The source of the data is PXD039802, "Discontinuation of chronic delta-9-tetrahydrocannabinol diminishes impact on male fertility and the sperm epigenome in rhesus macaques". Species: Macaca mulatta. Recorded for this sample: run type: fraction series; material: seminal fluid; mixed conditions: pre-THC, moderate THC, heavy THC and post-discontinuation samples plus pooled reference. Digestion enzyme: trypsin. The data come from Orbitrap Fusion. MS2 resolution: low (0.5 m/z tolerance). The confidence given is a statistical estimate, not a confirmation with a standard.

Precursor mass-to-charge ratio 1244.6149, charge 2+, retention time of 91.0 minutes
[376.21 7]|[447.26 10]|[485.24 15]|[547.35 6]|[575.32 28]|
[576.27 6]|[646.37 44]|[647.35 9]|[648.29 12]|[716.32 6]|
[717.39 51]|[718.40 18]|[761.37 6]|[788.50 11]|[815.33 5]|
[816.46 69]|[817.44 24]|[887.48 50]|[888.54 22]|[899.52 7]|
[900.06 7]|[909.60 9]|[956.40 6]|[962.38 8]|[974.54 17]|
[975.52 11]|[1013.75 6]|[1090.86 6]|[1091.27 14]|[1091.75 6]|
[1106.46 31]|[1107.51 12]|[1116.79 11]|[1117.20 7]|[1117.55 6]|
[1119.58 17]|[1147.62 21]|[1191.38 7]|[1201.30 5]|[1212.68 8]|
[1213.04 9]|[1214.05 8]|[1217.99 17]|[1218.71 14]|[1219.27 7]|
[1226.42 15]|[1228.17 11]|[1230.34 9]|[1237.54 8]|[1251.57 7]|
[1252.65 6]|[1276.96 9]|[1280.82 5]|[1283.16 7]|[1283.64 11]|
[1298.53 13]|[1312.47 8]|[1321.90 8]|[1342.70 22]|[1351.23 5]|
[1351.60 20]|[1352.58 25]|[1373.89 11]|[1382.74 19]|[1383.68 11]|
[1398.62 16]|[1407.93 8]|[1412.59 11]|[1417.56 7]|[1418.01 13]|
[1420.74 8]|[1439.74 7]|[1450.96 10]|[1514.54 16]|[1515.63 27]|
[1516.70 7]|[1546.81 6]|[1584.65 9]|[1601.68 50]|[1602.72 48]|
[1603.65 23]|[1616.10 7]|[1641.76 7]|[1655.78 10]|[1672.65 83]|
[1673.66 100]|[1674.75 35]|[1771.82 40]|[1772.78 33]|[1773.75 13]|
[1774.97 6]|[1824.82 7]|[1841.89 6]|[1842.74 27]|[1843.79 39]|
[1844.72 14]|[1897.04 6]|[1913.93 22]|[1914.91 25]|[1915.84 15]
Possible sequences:
* (+304.21)-AAQAAVASYNMGSNSLYYFR - secure
Modified residues: a TMTpro tag on the N-terminus | Elemental formula: C105[13C]7H167N27[15N]2O33S | Theoretical neutral mass: 2487.2177 Da | Explained intensity: 62% | Cleavages seen: 16 of 19 | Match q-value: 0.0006
Fragment assignments: 1673.66 y14 13C, 1672.65 y14, 816.46 b6, 717.39 b5, 887.48 b7, 1601.68 y13, 1602.72 y13 13C, 646.37 b4, 1771.82 y15, 1772.78 y15 13C, 1106.46 y9, 575.32 b3, 1842.74 y16, 1914.91 y17 13C, 817.44 b6 13C, 1913.93 y17, 888.54 b7 13C, 1351.60 y11, 1382.74 b11, 718.40 b5 13C, 1119.58 b9-H2O, 974.54 b8, 1514.54 y12, 485.24 y3, 1107.51 y9 13C, 648.29 y4, 788.50 a6, 1383.68 b11 13C, 975.52 b8 13C, 447.26 b2, 1655.78 y14-NH3, 647.35 b4 13C, 1584.65 y13-NH3, 1237.54 y10, 962.38 y7, 376.21 b1, 1439.74 b12, 1251.57 b10, 1824.82 y16-H2O, 547.35 a3, 1252.65 b10 13C, 956.40 b8-H2O, 576.27 b3 13C, 761.37 y5